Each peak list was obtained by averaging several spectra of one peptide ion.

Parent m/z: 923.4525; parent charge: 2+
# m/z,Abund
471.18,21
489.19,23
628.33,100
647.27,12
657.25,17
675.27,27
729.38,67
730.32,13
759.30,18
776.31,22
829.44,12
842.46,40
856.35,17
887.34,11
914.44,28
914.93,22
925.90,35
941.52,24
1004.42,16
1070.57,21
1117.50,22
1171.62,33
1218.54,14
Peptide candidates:
1) ESSNAWTEVLTPAANQK	highly likely, 90%
Bond coverage: 7 of 16
Fragment ions: 471.18 b5-H2O, 489.19 b5, 628.33 y6, 647.27 a6, 657.25 b6-H2O, 675.27 b6, 729.38 y7, 776.31 b7, 842.46 y8, 887.34 b8-H2O, 914.44 prec-H2O++, 914.93 prec-NH3++, 941.52 y9, 1004.42 b9, 1070.57 y10, 1117.50 b10, 1171.62 y11, 1218.54 b11

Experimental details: The sample was sourced from Zea mays. The experiment used CID for fragmentation.